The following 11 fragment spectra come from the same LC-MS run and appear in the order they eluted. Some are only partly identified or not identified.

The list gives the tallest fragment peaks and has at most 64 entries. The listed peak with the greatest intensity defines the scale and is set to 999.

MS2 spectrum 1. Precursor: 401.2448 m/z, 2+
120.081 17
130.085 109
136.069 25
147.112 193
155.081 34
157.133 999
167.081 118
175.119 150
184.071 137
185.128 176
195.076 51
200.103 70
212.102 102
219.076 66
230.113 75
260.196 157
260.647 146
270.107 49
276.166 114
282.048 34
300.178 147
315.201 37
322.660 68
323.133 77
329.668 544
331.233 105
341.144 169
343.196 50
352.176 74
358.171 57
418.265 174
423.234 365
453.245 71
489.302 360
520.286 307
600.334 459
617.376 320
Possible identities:
1. ALQASALK (fairly high, 95%)
Molecular formula: C35H64N10O11
Cleavages seen: 6 of 7
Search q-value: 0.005
Protein's organism: Homo sapiens
Order not fixed by the main ion series: A1-L2
Fragment annotation: [(157.133, "a2"), (600.334, "y6-NH3"), (489.302, "y5"), (147.112, "y1"), (185.128, "b2"), (418.265, "y4"), (260.196, "y2"), (300.178, "y6-H2O^2"), (130.085, "y1-NH3"), (331.233, "y3"), (212.102, "ASA-H2O internal"), (230.113, "ASA internal"), (453.245, "b5-H2O"), (200.103, "QA internal"), (358.171, "QASA internal"), (343.196, "ASAL internal")]

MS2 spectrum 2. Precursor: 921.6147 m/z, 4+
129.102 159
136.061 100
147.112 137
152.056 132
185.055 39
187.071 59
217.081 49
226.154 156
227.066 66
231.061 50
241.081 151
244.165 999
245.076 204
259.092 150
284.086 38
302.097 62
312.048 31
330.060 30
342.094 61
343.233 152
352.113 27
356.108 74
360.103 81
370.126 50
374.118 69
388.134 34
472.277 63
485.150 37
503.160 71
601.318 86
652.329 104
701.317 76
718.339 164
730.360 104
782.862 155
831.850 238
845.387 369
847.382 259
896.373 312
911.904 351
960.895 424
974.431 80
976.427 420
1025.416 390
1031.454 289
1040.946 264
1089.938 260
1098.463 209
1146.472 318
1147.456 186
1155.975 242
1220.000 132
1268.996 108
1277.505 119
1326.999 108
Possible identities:
1. KGPPT(+79.97)QELDRDSEEEEEEDDEDGEDEEEVPK (low, 55%)
2. KGPPTQELDRDS(+79.97)EEEEEEDDEDGEDEEEVPK (low, 45%)
The peaks do not settle the modification site.
Protein's organism: Homo sapiens
Fragment annotation under the best match: [(244.165, "y2"), (960.895, "b16^2"), (976.427, "b17-H3PO4^2"), (1025.416, "b17^2"), (845.387, "y7"), (911.904, "b16-H3PO4^2"), (1146.472, "y10"), (896.373, "b15^2"), (1031.454, "y9"), (1040.946, "b18-H3PO4^2"), (1089.938, "b18^2"), (847.382, "b15-H3PO4^2"), (1155.975, "b20-H3PO4^2"), (831.850, "b14^2"), (1098.463, "b19-H3PO4^2"), (245.076, "ED internal"), (1147.456, "b19^2"), (718.339, "b13-H3PO4^2"), (129.102, "y1-H2O"), (226.154, "y2-H2O"), (782.862, "b14-H3PO4^2"), (343.233, "y3"), (241.081, "EE-H2O internal"), (259.092, "EE internal"), (147.112, "y1"), (1326.999, "b22^2"), (730.360, "y6"), (601.318, "y5"), (360.103, "EDD internal"), (974.431, "y8"), (356.108, "EED-H2O internal"), (503.160, "EEED internal"), (374.118, "EED internal"), (227.066, "ED-H2O internal"), (472.277, "y4"), (302.097, "EDG internal"), (342.094, "EDD-H2O internal"), (187.071, "GE internal"), (231.061, "DD internal"), (370.126, "EEE-H2O internal"), (217.081, "SE internal"), (284.086, "EDG-H2O internal"), (388.134, "EEE internal")]

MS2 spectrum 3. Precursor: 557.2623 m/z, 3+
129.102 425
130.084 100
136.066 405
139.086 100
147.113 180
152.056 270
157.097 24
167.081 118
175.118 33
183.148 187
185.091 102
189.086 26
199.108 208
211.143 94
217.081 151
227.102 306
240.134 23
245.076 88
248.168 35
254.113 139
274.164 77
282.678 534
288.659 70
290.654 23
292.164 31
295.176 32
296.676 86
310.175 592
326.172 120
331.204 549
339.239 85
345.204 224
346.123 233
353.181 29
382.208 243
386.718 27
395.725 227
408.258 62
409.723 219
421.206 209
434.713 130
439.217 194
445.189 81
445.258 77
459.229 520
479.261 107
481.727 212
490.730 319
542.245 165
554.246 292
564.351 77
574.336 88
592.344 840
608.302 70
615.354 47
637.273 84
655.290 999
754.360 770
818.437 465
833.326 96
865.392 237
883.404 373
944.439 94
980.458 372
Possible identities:
1. S(+79.97)PSKPLPEVTDEYK (medium, 80%)
2. SPS(+79.97)KPLPEVTDEYK (very low, 15%)
The peaks do not settle the modification site.
Protein's organism: Homo sapiens
Fragment annotation under the best match: [(655.290, "y5"), (592.344, "b6-H3PO4"), (754.360, "y6"), (310.175, "y2"), (818.437, "b8-H3PO4"), (129.102, "y1-H2O"), (883.404, "y7"), (980.458, "y8"), (490.730, "y8^2"), (227.102, "PE internal"), (554.246, "y4"), (382.208, "b4-H3PO4"), (865.392, "y7-H2O"), (346.123, "TDE internal"), (345.204, "b7-H3PO4^2"), (409.723, "b8-H3PO4^2"), (481.727, "y8-H2O^2"), (421.206, "y3-H2O"), (199.108, "PE-CO internal"), (439.217, "y3"), (183.148, "PL-CO internal"), (147.113, "y1"), (542.245, "PEVTD internal"), (217.081, "TD internal"), (254.113, "b3-H3PO4"), (326.172, "PEV internal"), (167.081, "b2-H3PO4"), (479.261, "b5-H3PO4"), (185.091, "PS internal"), (130.084, "y1-NH3"), (211.143, "PL internal"), (245.076, "DE internal"), (296.676, "b6-H3PO4^2"), (339.239, "KPL internal"), (445.189, "EVTD internal"), (292.164, "y2-H2O"), (189.086, "TD-CO internal"), (157.097, "PS-CO internal"), (240.134, "b5-H3PO4^2")]

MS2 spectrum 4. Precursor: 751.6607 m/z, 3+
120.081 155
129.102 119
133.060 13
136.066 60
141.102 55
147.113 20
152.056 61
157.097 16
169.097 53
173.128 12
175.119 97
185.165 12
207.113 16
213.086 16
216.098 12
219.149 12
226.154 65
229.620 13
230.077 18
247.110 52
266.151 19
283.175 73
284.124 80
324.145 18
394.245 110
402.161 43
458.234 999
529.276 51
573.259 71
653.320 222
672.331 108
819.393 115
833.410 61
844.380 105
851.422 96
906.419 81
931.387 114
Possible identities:
1. KPS(+79.97)VPDSASPADDSFVDPGER (very low, 35%)
2. KPSVPDSAS(+79.97)PADDSFVDPGER (very low, 35%)
3. KPSVPDS(+79.97)ASPADDSFVDPGER (very low, 20%)
The peaks do not settle the modification site.
Protein's organism: Homo sapiens
Fragment annotation under the best match: [(458.234, "y4"), (120.081, "immonium F"), (819.393, "y7"), (931.387, "b9-H2O"), (394.245, "b4-H3PO4"), (672.331, "y6"), (175.119, "y1"), (851.422, "b9-H3PO4"), (906.419, "y8"), (284.124, "PAD internal"), (573.259, "y5"), (226.154, "b2"), (141.102, "PA-CO internal"), (169.097, "PA internal"), (213.086, "PD internal"), (229.620, "y4^2")]

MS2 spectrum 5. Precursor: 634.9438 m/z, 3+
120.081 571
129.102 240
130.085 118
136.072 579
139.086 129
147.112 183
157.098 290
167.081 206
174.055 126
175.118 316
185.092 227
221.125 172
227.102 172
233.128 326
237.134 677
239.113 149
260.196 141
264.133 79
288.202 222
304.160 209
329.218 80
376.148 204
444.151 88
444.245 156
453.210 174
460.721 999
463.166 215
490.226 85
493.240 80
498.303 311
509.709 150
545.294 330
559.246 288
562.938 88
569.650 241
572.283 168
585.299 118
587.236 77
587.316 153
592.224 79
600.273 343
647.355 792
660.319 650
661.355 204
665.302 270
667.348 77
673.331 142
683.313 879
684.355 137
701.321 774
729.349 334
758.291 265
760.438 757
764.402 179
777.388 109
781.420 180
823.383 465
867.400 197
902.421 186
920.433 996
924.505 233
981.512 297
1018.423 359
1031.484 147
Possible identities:
1. VHTDFTPSPYDTDS(+79.97)LK (fairly high, 95%)
Molecular formula: C81H120N19O32P
Cleavages seen: 8 of 15
Order not fixed by the main ion series: V1-H2, T3-D4, P7-S8, P9-Y10, D11-S14
Fragment annotation: [(460.721, "y8-H3PO4^2"), (920.433, "y8-H3PO4"), (683.313, "b6-H2O"), (701.321, "b6"), (237.134, "b2"), (660.319, "y6-H3PO4"), (120.081, "immonium F"), (823.383, "y7-H3PO4"), (1018.423, "y8"), (600.273, "b5"), (545.294, "y5-H3PO4"), (157.098, "PS-CO internal"), (758.291, "y6"), (129.102, "y1-H2O"), (185.092, "PS internal"), (167.081, "PS-H2O internal"), (376.148, "PYD internal"), (867.400, "b8-H2O"), (147.112, "y1"), (453.210, "b4"), (572.283, "a5"), (444.245, "y4-H3PO4"), (509.709, "y8^2"), (239.113, "HT internal"), (673.331, "a6"), (260.196, "y2"), (130.085, "y1-NH3"), (329.218, "y3-H3PO4"), (592.224, "PYDTD internal")]

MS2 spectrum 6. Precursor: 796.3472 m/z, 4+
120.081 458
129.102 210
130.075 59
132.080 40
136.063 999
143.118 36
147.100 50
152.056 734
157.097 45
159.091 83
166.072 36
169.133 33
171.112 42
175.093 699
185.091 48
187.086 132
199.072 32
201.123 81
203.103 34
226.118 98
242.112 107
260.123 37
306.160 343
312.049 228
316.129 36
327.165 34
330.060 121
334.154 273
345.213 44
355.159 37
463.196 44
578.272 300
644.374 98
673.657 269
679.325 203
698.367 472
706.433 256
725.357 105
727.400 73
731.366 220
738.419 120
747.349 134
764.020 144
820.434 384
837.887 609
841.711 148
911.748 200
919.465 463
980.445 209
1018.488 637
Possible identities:
1. FWEVIS(+79.97)DEHGIDPTGTYHGDSDLQLDR (fairly high, 90%)
Molecular formula: C136H197N36O51P
Cleavages seen: 6 of 26
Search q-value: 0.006
Protein's organism: Homo sapiens
Order not fixed by the main ion series: F1-W2, V4-H9, G10-D12, P13-Y17, H18-D22, L23-R27
Fragment annotation: [(837.887, "y15^2"), (120.081, "immonium F"), (306.160, "a2"), (578.272, "y10^2"), (334.154, "b2"), (980.445, "y18^2"), (242.112, "TGT-H2O internal"), (644.374, "y5"), (159.091, "immonium W"), (463.196, "b3"), (260.123, "TGT internal")]

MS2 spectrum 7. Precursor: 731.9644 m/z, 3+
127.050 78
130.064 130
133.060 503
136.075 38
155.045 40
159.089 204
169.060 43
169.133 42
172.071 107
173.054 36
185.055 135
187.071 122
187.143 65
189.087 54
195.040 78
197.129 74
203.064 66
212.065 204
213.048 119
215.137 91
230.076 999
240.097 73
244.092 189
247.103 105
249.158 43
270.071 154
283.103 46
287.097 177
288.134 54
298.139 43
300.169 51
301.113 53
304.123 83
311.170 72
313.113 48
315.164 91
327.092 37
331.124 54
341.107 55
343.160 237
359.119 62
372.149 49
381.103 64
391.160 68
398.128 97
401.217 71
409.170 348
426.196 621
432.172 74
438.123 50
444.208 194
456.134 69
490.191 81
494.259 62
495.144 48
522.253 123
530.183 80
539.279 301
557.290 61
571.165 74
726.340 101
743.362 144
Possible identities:
1. DNLTLWTSDQQDDDGGEGNN (fairly high, 90%)
Molecular formula: C87H128N26O41
Cleavages seen: 8 of 19
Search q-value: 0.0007
Protein's organism: Homo sapiens
Order not fixed by the main ion series: D1-N2, W6-G15, G16-E17
Fragment annotation: [(230.076, "b2"), (426.196, "b4-H2O"), (133.060, "y1"), (539.279, "b5-H2O"), (343.160, "b3"), (212.065, "b2-H2O"), (159.089, "immonium W"), (444.208, "b4"), (244.092, "DQ internal"), (287.097, "y3-NH3"), (185.055, "SD-H2O internal"), (187.071, "GE internal"), (213.048, "b2-NH3"), (172.071, "GN internal"), (247.103, "y2"), (726.340, "b6-NH3"), (215.137, "LT internal"), (315.164, "a3"), (304.123, "y3"), (490.191, "y5"), (530.183, "y6-NH3"), (432.172, "TSDQ internal"), (197.129, "LT-H2O internal"), (401.217, "TLW internal"), (203.064, "SD internal"), (187.143, "LT-CO internal"), (359.119, "QDD internal"), (557.290, "b5"), (331.124, "SDQ internal"), (189.087, "TS internal"), (288.134, "WT internal"), (301.113, "EGN internal"), (300.169, "LW internal"), (372.149, "DQQ internal"), (313.113, "SDQ-H2O internal"), (283.103, "EGN-H2O internal"), (169.060, "GE-H2O internal"), (173.054, "DG internal")]

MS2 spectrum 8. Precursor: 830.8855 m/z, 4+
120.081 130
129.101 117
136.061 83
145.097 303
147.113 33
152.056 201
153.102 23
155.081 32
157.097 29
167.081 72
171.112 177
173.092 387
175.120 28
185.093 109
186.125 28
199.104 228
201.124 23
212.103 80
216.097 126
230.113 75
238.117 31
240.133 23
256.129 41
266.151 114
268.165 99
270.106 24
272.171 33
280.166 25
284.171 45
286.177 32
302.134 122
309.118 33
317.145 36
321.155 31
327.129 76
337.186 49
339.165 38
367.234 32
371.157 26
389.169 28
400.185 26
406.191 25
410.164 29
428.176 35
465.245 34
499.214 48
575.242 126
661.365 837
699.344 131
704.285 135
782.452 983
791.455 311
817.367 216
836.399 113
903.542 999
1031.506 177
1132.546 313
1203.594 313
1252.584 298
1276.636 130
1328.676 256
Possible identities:
1. TAESQTPTPSATSFFSGKS(+79.97)PVTTLLEC(+57.02)MHK (medium, 65%)
2. TAESQT(+79.97)PTPSATSFFSGKSPVTTLLEC(+57.02)MHK (very low, 10%)
3. TAESQTPT(+79.97)PSATSFFSGKSPVTTLLEC(+57.02)MHK (very low, 5%)
The peaks do not settle the modification site.
Fragment annotation under the best match: [(173.092, "b2"), (1132.546, "y9"), (1203.594, "b24-H3PO4^2"), (145.097, "a2"), (1252.584, "b24^2"), (1328.676, "y11"), (817.367, "y6"), (1031.506, "y8"), (704.285, "y5"), (699.344, "y12-H3PO4^2"), (120.081, "immonium F"), (575.242, "y4"), (302.134, "b3"), (129.101, "y1-H2O"), (499.214, "b5-H2O"), (284.171, "y2"), (256.129, "PSA internal"), (317.145, "SQT internal"), (147.113, "y1"), (155.081, "b2-H2O"), (238.117, "PSA-H2O internal"), (389.169, "b4"), (400.185, "y6-H2O^2"), (371.157, "b4-H2O")]

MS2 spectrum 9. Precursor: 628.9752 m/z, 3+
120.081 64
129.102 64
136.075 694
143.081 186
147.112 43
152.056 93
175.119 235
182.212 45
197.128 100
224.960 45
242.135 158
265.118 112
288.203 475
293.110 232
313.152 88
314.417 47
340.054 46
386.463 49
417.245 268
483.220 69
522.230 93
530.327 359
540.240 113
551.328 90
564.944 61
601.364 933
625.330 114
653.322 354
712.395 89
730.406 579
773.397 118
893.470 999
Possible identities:
1. AAVPSGAS(+79.97)TGIYEALELR (low, 45%)
2. AAVPS(+79.97)GASTGIYEALELR (very low, 35%)
3. AAVPSGAST(+79.97)GIYEALELR (very low, 20%)
The peaks do not settle the modification site.
Fragment annotation under the best match: [(893.470, "y7"), (601.364, "y5"), (136.075, "immonium Y"), (730.406, "y6"), (288.203, "y2"), (530.327, "y4"), (417.245, "y3"), (175.119, "y1"), (293.110, "YE internal"), (143.081, "b2"), (773.397, "y15-H3PO4^2"), (265.118, "YE-CO internal"), (197.128, "VP internal"), (712.395, "y6-H2O"), (313.152, "PSGA internal")]

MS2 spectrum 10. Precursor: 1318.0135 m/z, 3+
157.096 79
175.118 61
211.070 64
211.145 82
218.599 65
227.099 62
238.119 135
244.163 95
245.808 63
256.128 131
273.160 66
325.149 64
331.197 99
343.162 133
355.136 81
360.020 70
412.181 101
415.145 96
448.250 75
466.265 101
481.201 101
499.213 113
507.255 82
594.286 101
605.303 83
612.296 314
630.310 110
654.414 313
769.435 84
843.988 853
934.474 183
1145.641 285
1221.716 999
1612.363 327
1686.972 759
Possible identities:
1. SPASSSLPAFLPTTHS(+79.97)PPGPQQPPASLPGLTAQPLLSPK (low, 45%)
2. SPASSSLPAFLPT(+79.97)THSPPGPQQPPASLPGLTAQPLLSPK (very low, 5%)
3. SPASSSLPAFLPTT(+79.97)HSPPGPQQPPASLPGLTAQPLLSPK (very low, 5%)
The peaks do not settle the modification site.
Fragment annotation under the best match: [(1221.716, "y12"), (843.988, "y17^2"), (1686.972, "y17"), (612.296, "b7-H2O"), (654.414, "y6"), (238.119, "b3-H2O"), (343.162, "b4"), (256.128, "b3"), (499.213, "b6-H2O"), (630.310, "b7"), (412.181, "b5-H2O"), (466.265, "PPASL internal"), (331.197, "y3"), (244.163, "y2"), (605.303, "PPGPQQ internal"), (211.145, "LP internal"), (157.096, "a2"), (325.149, "b4-H2O")]

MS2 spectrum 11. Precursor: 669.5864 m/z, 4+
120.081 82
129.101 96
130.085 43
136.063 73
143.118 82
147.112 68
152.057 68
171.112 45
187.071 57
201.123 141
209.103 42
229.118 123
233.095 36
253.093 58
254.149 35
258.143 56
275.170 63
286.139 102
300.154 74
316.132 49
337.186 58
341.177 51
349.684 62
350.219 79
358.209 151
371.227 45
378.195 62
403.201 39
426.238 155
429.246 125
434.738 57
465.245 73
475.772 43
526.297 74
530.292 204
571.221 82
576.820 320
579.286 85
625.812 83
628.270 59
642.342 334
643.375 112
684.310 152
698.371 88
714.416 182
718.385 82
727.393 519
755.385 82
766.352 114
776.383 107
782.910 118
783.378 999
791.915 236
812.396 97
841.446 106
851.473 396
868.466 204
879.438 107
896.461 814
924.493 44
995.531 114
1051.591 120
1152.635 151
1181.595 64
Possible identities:
1. VIHDNFGIVEGLMTTVHAITAT(+79.97)QK (fairly high, 95%)
Molecular formula: C115H188N31O38PS
Cleavages seen: 13 of 23
Protein's organism: Homo sapiens
Order not fixed by the main ion series: V1-H3, F6-G7, L12-M13, T14-H17, A18-I19, T20-T22
Fragment annotation: [(783.378, "b7"), (896.461, "b8"), (727.393, "y14-H3PO4^2"), (851.473, "y8-H3PO4"), (642.342, "y12-H3PO4^2"), (576.820, "y11-H3PO4^2"), (791.915, "y15-H3PO4^2"), (868.466, "a8"), (530.292, "y5-H3PO4"), (714.416, "y7-H3PO4"), (426.238, "y8-H3PO4^2"), (358.209, "y3-H3PO4"), (1152.635, "y11-H3PO4"), (201.123, "TV internal"), (429.246, "y4-H3PO4"), (229.118, "VE internal"), (1051.591, "y10-H3PO4"), (995.531, "b9"), (766.352, "b7-NH3"), (643.375, "y6-H3PO4"), (776.383, "y14^2"), (879.438, "b8-NH3"), (841.446, "y16-H3PO4^2"), (286.139, "VEG internal"), (812.396, "y7"), (129.101, "y1-H2O"), (579.286, "b5"), (625.812, "y11^2"), (120.081, "immonium F"), (755.385, "a7"), (143.118, "GI-CO internal"), (350.219, "b3"), (300.154, "EGL internal"), (526.297, "y10-H3PO4^2"), (465.245, "b4"), (147.112, "y1"), (1181.595, "b11"), (275.170, "y2"), (628.270, "y5"), (253.093, "HD internal"), (187.071, "EG internal"), (258.143, "y2-NH3"), (171.112, "GI internal"), (475.772, "y9-H3PO4^2"), (130.085, "y1-NH3"), (209.103, "HA internal"), (403.201, "GLMT internal"), (233.095, "MT internal")]

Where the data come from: Sample: Homo sapiens. Experimental condition: material: cancer cell line. Proteins were proteolysed with trypsin. Instrument | Q Exactive Plus.